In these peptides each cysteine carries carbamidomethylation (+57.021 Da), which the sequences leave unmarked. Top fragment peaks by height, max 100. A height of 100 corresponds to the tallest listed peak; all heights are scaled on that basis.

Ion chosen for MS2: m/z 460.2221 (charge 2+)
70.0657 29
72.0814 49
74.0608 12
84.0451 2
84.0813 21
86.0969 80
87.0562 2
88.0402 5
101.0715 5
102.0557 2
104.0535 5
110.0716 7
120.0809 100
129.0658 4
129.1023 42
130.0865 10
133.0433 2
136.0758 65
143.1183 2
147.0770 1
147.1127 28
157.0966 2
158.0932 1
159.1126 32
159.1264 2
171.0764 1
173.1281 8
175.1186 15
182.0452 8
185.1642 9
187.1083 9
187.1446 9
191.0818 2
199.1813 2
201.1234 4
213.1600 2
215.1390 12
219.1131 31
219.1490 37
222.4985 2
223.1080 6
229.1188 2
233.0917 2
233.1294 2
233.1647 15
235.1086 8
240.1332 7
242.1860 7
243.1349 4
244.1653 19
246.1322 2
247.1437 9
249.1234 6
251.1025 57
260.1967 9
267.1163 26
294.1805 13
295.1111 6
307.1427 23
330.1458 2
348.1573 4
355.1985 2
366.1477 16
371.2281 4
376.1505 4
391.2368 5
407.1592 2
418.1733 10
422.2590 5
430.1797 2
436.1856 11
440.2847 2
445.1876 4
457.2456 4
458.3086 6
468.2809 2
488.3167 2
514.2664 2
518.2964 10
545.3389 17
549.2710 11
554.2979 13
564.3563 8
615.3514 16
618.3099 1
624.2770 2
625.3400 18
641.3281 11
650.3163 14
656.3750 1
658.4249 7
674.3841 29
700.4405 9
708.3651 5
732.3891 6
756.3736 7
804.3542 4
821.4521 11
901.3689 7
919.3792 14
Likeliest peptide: YMAYMLK (prob. 99%)
Mods: none; Precursor error: -5.1 ppm; Explained intensity: 30%; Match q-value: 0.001; Measured neutral mass: 918.430 Da; Residues the ladder does not order: none
Matched peaks: 84.08 imm. K-NH3, 86.10 imm. L/I, 104.05 imm. M, 129.10 y1-H2O, 130.09 y1-NH3, 136.08 imm. Y, 147.11 y1, 242.19 y2-H2O, 260.20 y2, 267.12 a2, 295.11 b2, 366.15 b3, 391.24 y3, 554.30 y4, 625.34 y5, 756.37 y6

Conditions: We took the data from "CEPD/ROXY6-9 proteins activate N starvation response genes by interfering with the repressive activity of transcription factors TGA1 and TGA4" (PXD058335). The sample is from Arabidopsis thaliana. Conditions of this sample: strain: Col-0; material: root; treatment: biotin 150 µM, 1 h; extract: streptavidin pull-down of biotinylated proteins. Proteolytic enzyme: trypsin. Data acquired on Q Exactive HF. Fragments with a clear isotope pattern were recalculated as singly charged ions.